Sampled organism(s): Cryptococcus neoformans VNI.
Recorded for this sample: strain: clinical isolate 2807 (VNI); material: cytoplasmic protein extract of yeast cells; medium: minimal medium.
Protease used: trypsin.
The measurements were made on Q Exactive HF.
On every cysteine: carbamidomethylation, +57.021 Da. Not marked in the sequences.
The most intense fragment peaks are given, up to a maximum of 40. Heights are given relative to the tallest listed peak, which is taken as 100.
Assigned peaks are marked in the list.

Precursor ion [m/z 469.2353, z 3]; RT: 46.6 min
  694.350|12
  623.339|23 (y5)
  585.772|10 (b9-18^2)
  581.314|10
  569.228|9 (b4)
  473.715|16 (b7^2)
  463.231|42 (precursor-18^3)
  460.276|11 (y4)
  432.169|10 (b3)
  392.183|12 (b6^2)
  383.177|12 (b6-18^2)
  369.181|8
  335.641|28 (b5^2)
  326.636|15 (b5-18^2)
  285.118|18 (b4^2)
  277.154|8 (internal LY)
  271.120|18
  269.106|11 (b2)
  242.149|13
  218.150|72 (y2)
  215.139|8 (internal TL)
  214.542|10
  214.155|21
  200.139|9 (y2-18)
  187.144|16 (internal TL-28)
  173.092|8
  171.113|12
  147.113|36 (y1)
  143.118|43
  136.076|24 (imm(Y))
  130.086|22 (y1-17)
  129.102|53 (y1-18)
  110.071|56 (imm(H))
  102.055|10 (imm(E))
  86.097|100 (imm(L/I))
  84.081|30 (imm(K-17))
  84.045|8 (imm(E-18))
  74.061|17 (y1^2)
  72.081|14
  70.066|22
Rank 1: HMYHTLYLEAK
Est. probability: 0.99
Close rivals: nothing close
Modified residues: none
Formula: C65H96N16O17S
Calculated monoisotopic mass: 1404.6860 Da
Precursor mass error: -1.4 ppm
Intensity explained: 78%
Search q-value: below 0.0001
Protein's organism: Cryptococcus neoformans
Observed mass: 1404.684 Da